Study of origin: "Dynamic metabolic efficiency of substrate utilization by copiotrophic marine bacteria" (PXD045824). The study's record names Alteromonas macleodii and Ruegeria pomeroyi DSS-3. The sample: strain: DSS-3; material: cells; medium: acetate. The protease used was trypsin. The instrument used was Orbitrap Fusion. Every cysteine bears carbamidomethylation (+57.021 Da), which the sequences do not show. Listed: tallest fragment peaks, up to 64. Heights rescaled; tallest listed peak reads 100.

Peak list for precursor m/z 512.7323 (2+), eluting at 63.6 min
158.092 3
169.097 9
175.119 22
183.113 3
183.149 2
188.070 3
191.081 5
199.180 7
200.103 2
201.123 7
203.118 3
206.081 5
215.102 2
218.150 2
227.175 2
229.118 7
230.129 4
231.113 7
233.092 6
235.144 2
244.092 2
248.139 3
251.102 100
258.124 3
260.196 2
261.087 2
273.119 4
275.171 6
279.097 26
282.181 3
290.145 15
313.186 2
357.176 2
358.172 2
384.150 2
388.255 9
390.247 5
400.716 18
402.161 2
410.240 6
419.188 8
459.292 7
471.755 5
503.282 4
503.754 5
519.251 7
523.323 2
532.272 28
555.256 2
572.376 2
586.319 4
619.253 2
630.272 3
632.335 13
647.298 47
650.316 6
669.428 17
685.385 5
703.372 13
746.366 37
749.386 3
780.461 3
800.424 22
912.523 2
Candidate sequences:
1. DYVDIEDR [high, 99%]
Modified residues: none
Formula: C43H65N11O18
Monoisotopic mass: 1023.4509 Da
Precursor mass error: -0.8 ppm
Explained intensity: 56%
Bond coverage: 6 of 7
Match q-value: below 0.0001
From protein: Citrate synthase (gltA, Q5LRH1)
Protein positions: 424-431
Neutral mass: 1023.450 Da
Residues whose order the peaks leave open: D1-Y2
Peak identities: 158.092 y1-NH3, 175.119 y1, 201.123 int DI-CO, 215.102 int VD, 229.118 int DI, 251.102 a2, 258.124 y4-NH3^2, 261.087 b2-H2O, 273.119 y2-NH3, 279.097 b2, 290.145 y2, 402.161 y3-NH3, 419.188 y3, 532.272 y4, 630.272 y5-NH3, 647.298 y5, 746.366 y6